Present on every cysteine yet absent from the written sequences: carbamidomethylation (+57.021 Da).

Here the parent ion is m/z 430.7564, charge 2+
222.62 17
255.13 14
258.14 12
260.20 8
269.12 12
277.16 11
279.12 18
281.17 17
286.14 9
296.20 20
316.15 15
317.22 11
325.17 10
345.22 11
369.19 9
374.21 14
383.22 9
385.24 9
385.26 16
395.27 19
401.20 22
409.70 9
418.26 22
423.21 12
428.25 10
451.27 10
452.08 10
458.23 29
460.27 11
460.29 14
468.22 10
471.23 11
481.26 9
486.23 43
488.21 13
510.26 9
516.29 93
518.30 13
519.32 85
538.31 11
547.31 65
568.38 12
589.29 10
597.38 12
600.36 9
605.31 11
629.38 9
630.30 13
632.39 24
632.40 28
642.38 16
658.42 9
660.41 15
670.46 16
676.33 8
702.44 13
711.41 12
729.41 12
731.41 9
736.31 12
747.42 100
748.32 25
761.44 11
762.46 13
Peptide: LDITTGLK
Certainty: high, 99%
Could also be: none
Formula: C38H69N9O13
Calculated monoisotopic mass: 859.5015 Da
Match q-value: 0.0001
Measured neutral mass: 859.498 Da
Interpreted peaks:
222.62 17 none
255.13 14 none
258.14 12 none
260.20 8 y2
269.12 12 none
277.16 11 none
279.12 18 none
281.17 17 none
286.14 9 none
296.20 20 none
316.15 15 none
317.22 11 y3
325.17 10 none
345.22 11 none
369.19 9 none
374.21 14 y7++
383.22 9 none
385.24 9 none
385.26 16 none
395.27 19 none
401.20 22 none
409.70 9 none
418.26 22 y4
423.21 12 none
428.25 10 none
451.27 10 none
452.08 10 none
458.23 29 none
460.27 11 none
460.29 14 none
468.22 10 none
471.23 11 none
481.26 9 none
486.23 43 none
488.21 13 none
510.26 9 none
516.29 93 none
518.30 13 none
519.32 85 y5
538.31 11 none
547.31 65 none
568.38 12 none
589.29 10 none
597.38 12 none
600.36 9 none
605.31 11 none
629.38 9 none
630.30 13 none
632.39 24 none
632.40 28 y6
642.38 16 none
658.42 9 none
660.41 15 none
670.46 16 none
676.33 8 none
702.44 13 none
711.41 12 none
729.41 12 y7-H2O
731.41 9 none
736.31 12 none
747.42 100 y7
748.32 25 none
761.44 11 none
762.46 13 none

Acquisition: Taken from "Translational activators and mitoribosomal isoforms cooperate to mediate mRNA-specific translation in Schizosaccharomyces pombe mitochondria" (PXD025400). The material is from Schizosaccharomyces pombe 927. The study identifies translational activators (Cbp7, Cbp8) and partners controlling Cytb and Cox1 synthesis in fission yeast mitochondria. cMyc-tagged Cbp7, Mrh5 and Ppr4 were immunoprecipitated from mitochondrial extracts, with an untagged wild type as control, and co-purifying proteins were identified by LC-MS/MS. Experimental condition: material: mitochondria; extract: anti-cMyc immunoprecipitate. Proteins were digested with trypsin. Note that the instrument was timsTOF Pro.